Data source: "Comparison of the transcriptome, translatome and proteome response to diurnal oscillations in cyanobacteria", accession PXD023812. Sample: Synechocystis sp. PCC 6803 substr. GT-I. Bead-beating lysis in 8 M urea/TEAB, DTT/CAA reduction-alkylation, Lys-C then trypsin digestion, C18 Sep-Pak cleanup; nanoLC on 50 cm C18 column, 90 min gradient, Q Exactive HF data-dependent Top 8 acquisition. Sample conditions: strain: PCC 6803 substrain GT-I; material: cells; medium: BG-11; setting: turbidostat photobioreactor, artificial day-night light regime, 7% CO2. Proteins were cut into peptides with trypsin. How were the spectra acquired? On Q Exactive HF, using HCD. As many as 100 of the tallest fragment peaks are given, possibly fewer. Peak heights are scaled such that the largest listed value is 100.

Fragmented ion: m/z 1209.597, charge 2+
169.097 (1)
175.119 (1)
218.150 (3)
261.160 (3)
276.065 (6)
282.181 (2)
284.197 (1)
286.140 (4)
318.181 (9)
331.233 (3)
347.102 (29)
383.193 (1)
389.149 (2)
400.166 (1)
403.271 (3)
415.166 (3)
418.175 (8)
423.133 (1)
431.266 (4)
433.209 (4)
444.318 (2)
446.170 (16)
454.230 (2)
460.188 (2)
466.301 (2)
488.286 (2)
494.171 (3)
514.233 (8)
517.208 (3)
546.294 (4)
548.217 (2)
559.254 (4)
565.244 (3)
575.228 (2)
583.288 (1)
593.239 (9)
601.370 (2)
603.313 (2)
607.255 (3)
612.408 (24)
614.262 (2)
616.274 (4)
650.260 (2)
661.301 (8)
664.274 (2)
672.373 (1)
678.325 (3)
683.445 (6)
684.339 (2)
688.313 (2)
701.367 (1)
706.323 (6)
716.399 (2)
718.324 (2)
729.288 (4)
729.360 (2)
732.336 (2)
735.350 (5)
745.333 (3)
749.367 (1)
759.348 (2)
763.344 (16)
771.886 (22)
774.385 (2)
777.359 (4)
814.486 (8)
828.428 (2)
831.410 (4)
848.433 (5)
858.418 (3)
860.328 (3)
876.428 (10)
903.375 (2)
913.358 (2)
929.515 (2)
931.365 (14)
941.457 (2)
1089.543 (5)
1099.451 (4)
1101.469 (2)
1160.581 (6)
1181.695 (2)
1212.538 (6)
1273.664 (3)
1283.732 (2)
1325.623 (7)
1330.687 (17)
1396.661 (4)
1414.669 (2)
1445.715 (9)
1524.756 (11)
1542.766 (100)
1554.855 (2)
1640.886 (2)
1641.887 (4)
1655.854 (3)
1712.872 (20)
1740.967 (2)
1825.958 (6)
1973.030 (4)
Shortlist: {"C[Carbamidomethyl]DAVFLGLPN[Deamidated]GLAC[Carbamidomethyl]DMAPALLAK": "almost certain"}
Modified residues: carbamidomethylation on C1, deamidation on N10 and carbamidomethylation on C14; Molecular formula: C106H172N26O32S3; Monoisotopic mass: 2417.1793 Da; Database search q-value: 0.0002; Protein's organism: Synechocystis sp.; Stretches of unproven order: C1-D2, P18-A19, A22-K23
Fragment annotation: 218.150 [y2 +AK], 331.233 [y3 +L], 444.318 [y4 +L], 612.408 [y6 +PA], 683.445 [y7 +A], 814.486 [y8 +M], 929.515 [y9 +D], 1089.543 [y10 +C[Carbamidomethyl]], 1160.581 [y11 +A], 1273.664 [y12 +L], 1330.687 [y13 +G], 1445.715 [y14 +N[Deamidated]], 1542.766 [y15 +P], 771.886 [y15^2], 1655.854 [y16 +L], 828.428 [y16^2], 1712.872 [y17 +G], 1825.958 [y18 +L], 1973.030 [y19 +F], 276.065 [b2 +C[Carbamidomethyl]D], 347.102 [b3 +A], 446.170 [b4 +V], 593.239 [b5 +F], 706.323 [b6 +L], 763.344 [b7 +G], 876.428 [b8 +L], 1524.756 [y15-H2O], 848.433 [y17-NH3^2], 575.228 [b5-H2O], 688.313 [b6-H2O], 745.333 [b7-H2O], 858.418 [b8-H2O], 418.175 [a4], 565.244 [a5], 678.325 [a6], 735.350 [a7], 169.097 [int AP], 261.160 [int FL], 282.181 [int PAL], 284.197 [int LGL], 286.140 [int DAV], 318.181 [int AVF], 383.193 [int GLPN[Deamidated]], 415.166 [int DMAP], 431.266 [int AVFL], 433.209 [int DAVF], 454.230 [int PN[Deamidated]GLA], 460.188 [int LAC[Carbamidomethyl]D], 466.301 [int PALLA], 614.262 [int PN[Deamidated]GLAC[Carbamidomethyl]]